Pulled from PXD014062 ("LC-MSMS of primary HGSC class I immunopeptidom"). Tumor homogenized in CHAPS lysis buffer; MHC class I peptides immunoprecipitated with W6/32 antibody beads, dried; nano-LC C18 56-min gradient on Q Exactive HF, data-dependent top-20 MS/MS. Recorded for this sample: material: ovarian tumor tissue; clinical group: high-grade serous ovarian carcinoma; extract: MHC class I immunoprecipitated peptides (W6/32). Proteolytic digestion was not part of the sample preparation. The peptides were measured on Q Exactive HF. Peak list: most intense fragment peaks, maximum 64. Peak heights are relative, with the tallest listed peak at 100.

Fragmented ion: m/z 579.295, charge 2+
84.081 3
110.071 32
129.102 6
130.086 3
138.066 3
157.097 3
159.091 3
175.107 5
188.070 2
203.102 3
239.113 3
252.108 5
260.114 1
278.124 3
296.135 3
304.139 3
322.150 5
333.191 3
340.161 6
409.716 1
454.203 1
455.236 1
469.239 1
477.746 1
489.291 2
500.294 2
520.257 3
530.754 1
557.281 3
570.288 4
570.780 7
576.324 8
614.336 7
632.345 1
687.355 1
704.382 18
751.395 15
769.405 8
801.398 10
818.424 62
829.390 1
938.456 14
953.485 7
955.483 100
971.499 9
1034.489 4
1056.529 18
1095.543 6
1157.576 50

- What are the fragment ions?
    333.191 y2 +KW
  489.291 y3 +R
  576.324 y4 +S
  704.382 y5 +Q
  818.424 y6 +N
  409.716 y6^2+
  955.483 y7 +H
  1056.529 y8 +T
  203.102 b2 +TT
  340.161 b3 +H
  454.203 b4 +N
  953.485 b8
  687.355 y5-17
  801.398 y6-17
  938.456 y7-17
  469.239 y7-18^2+
  520.257 y8-17^2+
  322.150 b3-18
  175.107 a2
  570.288 p-18^2+
  570.780 p-17^2+
  1157.576 p
  239.113 internal-TH
  252.108 internal-HN
  500.294 internal-QSRK
  84.081 imm K-17
  110.071 imm H
  159.091 imm W

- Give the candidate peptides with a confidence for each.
  TTHNQSRKW
Conf.: very strong, 99%

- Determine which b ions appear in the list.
  b2, b3, b4 and b8.

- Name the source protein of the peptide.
  Large ribosomal subunit protein eL29 (RPL29, P47914), residues 8 to 16.

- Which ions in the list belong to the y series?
  y2, y3, y4, y5, y6, y7 and y8.